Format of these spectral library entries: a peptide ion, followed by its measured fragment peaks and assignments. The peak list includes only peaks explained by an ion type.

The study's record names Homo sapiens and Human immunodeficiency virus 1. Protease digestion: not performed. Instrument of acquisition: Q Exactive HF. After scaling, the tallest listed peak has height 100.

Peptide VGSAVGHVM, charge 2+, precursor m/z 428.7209
60.0441	3	imm(S)
72.0808	100	imm(V)
104.0530	2	imm(M)
110.0714	7	imm(H)
129.1022	17	a2
131.0816	6	int SA-28
141.0660	2	int SA-18
145.0607	2	int GS
150.0583	3	y1
157.0971	18	b2
159.0763	5	int SA
195.0877	8	int GH
226.1187	4	b3-18
237.1345	3	int HV
244.1293	4	b3
249.1269	2	y2
294.1560	13	int VGH
295.6558	2	b7-18(2+)
297.1560	3	b4-18
315.1664	2	b4
365.1932	2	int AVGH
386.1859	5	y3
393.2245	5	int VGHV
443.2073	10	y4
542.2760	9	y5
580.3202	2	a7
590.3049	3	b7-18
608.3152	5	b7
613.3129	2	y6
682.3333	2	y7-18
739.3568	9	y8-18
757.3665	2	y8
Probability correct: 99%

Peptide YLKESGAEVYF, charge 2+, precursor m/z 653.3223
102.0551	5	imm(E)
120.0808	25	imm(F)
136.0758	100	imm(Y)
166.0862	21	y1
201.1235	3	int EV-28
229.1182	2	int EV
235.1440	5	int VY-28
249.1598	10	a2
263.1390	4	int VY
277.1547	4	b2
329.1494	36	y2
534.2924	3	b4
749.3832	4	b7
860.4150	3	b8-18
878.4246	29	b8
949.4971	3	a9
959.4814	5	b9-18
977.4924	25	b9
1029.4868	4	y9
1140.5569	3	b10
Probability correct: 99%